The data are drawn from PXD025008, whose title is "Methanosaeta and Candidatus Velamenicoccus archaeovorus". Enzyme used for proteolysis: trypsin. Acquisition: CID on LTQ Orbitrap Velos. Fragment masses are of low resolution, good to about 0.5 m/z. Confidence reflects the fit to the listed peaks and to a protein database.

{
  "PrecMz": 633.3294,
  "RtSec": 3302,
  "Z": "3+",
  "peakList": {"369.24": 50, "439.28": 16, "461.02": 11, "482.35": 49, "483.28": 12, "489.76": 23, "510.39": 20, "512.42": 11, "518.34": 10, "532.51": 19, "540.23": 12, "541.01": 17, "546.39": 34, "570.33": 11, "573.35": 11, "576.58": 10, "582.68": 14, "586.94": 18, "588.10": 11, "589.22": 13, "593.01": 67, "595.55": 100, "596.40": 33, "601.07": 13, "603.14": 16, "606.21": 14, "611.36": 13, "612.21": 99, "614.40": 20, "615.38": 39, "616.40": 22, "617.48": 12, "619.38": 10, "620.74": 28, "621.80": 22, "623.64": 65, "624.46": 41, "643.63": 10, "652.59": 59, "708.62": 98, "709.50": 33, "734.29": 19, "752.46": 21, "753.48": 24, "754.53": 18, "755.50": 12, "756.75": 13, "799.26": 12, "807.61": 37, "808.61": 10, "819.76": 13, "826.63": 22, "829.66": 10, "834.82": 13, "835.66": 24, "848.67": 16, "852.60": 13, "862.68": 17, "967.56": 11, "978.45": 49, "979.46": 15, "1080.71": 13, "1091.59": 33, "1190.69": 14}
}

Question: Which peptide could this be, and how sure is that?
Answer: M[+15.9949]RDVTDEDIVLILGHR (0.99)

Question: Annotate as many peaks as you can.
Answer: 595.55 y5+, 708.62 y6+, 652.59 b11++, 369.24 y3+, 482.35 y4+, 978.45 b8+, 807.61 y7+, 546.39 b9++, 1091.59 b9+, 596.40 y5+ 13C, 709.50 y6+ 13C, 489.76 b8++, 586.94 b10-H2O++, 862.68 b15++, 979.46 b8+ 13C, 1190.69 b10+, 483.28 y4+ 13C, 461.02 y8++ or y12+++, 518.34 b4+, 619.38 b5+, 808.61 y7+ 13C

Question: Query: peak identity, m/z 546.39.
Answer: m/z 546.39, ion b9++, the first 9 residues (MRDVTDEDI), charge 2+.

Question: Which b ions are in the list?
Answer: b4, b5, b8, b9, b10, b11 and b15.

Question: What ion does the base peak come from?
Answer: At m/z 595.55 the ion is y5+, which denotes the last 5 residues (ILGHR), charge 1+.

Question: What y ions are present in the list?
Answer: y3, y4, y5, y6 and y7.